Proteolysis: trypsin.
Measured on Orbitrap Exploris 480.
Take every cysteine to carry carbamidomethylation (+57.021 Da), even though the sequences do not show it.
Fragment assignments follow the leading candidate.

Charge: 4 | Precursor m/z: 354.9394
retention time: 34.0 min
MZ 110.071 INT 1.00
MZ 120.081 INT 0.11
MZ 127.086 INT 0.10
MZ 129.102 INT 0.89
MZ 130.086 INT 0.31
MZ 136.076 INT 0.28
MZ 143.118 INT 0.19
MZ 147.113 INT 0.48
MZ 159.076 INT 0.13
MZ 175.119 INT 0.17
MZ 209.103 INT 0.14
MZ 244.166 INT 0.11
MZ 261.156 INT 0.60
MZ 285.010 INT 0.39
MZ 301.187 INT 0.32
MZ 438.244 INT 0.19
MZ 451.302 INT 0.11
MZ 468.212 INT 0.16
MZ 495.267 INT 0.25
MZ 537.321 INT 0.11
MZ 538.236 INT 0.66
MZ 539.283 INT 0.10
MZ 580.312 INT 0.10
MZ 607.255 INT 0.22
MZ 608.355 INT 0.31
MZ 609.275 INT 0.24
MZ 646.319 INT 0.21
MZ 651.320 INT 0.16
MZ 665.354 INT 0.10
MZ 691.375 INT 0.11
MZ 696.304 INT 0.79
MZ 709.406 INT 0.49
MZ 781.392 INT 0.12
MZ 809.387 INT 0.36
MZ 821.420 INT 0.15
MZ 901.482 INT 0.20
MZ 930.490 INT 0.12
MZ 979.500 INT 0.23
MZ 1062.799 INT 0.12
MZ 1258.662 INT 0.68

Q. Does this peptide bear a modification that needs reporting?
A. The answer is no.

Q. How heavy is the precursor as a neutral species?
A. Take the m/z, subtract 1.00728, multiply what remains by 4, and you get 1415.728 Da.

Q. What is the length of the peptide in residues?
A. It has 13 residues.

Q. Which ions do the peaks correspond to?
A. 147.113 = y1 | 244.166 = y2 | 301.187 = y3 | 438.244 = y4 | 495.267 = y5 | 608.355 = y6 | 1258.662 = y11 | 665.354 = y12(2+) | 159.076 = b2 | 696.304 = b6 | 809.387 = b7 | 979.500 = b9 | 129.102 = y1-H2O | 130.086 = y1-NH3 | 781.392 = a7 | 209.103 = int(AH) | 538.236 = int(HRED) | 110.071 = imm(H)

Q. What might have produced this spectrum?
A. SAHREDLIGHGPK
Assignment confidence: very strong

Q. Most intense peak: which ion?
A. The ion imm(H) gives the peak at m/z 110.071; it corresponds to the immonium ion of histidine.